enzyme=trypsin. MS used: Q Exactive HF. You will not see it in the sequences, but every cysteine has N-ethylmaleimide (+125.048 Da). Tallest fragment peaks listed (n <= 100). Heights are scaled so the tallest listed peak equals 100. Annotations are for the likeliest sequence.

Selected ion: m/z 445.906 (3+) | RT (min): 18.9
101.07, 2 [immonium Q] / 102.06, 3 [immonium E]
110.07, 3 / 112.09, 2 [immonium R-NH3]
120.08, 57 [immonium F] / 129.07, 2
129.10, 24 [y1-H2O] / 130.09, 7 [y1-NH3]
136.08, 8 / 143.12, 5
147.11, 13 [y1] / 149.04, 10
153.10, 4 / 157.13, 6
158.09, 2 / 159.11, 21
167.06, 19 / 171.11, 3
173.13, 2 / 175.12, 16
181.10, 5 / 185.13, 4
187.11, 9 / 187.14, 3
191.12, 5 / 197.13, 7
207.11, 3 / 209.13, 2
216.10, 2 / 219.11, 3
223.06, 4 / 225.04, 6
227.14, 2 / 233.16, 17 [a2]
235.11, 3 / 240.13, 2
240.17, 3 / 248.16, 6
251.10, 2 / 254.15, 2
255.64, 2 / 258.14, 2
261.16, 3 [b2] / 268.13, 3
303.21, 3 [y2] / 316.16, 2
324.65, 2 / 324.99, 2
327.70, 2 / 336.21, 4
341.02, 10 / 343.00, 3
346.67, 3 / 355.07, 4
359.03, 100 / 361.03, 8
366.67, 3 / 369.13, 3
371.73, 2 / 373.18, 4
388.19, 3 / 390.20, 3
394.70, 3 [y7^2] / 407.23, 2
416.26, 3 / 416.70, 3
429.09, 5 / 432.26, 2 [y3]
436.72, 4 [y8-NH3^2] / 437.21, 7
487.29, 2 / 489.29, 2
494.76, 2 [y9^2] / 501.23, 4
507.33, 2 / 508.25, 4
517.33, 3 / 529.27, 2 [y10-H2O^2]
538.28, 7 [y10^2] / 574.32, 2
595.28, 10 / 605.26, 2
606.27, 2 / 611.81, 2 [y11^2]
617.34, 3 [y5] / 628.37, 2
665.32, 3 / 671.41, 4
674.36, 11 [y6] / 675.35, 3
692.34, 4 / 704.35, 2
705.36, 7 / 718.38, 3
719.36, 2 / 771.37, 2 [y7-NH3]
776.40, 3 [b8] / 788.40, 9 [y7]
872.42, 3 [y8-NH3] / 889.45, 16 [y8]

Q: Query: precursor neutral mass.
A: A neutral mass of 1334.696 Da follows from (m/z − 1.00728) × 3.

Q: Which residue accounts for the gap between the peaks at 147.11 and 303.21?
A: Spacing 156.10 -> arginine (R), residue mass 156.10.

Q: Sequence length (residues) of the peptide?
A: It contains 12 residues.

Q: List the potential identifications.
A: IFSVTNGGQERK, 99%